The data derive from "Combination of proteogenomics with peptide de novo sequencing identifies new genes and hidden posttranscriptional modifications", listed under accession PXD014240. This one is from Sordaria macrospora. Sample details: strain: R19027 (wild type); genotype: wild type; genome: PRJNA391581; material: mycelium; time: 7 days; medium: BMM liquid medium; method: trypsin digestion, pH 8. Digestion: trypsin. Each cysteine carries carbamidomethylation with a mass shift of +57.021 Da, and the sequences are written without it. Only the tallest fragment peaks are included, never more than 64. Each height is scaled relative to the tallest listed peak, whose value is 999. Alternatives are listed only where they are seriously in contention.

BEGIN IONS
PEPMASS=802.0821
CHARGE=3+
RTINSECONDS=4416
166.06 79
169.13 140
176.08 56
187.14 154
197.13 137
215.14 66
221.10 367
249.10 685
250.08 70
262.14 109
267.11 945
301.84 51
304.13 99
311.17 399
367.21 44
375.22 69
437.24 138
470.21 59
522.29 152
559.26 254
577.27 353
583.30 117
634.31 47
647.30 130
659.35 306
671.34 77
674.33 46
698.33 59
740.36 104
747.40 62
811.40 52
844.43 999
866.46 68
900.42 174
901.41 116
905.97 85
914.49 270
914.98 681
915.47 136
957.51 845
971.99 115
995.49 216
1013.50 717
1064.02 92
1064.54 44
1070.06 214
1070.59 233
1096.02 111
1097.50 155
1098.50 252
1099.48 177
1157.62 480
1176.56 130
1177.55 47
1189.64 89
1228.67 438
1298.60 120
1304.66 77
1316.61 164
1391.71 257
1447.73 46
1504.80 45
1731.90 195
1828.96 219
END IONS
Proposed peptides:
1) EHPVNPPELYASILGQHFLDK (99%)
Modified residues: none
Molecular formula: C111H166N28O32
Error: +0.9 ppm
Cleavages seen: 14 of 20
Species: Sordaria macrospora
Neutral mass: 2403.224 Da
Order taken from the database: E1-H2, P3-N5, P7-E8, G15-Q16, D20-K21
Annotation: {"internal PV-CO": 169.13, "internal PV": 197.13, "b2-H2O": 249.10, "y2": 262.14, "b2": 267.11, "internal PVN": 311.17, "y3": 375.22, "internal PPEL": 437.24, "internal GQHF": 470.21, "y4": 522.29, "b5-H2O": 559.26, "b5": 577.27, "internal PVNPPE": 634.31, "y5": 659.35, "internal PPELYA": 671.34, "b6": 674.33, "y7": 844.43, "b8": 900.42, "y16-NH3^2+": 905.97, "y16^2+": 914.49, "y8": 957.51, "b9-H2O": 995.49, "b9": 1013.50, "y9": 1070.59, "y10": 1157.62, "b10": 1176.56, "y11": 1228.67, "b12-H2O": 1316.61, "y12": 1391.71, "b13": 1447.73, "y13": 1504.80}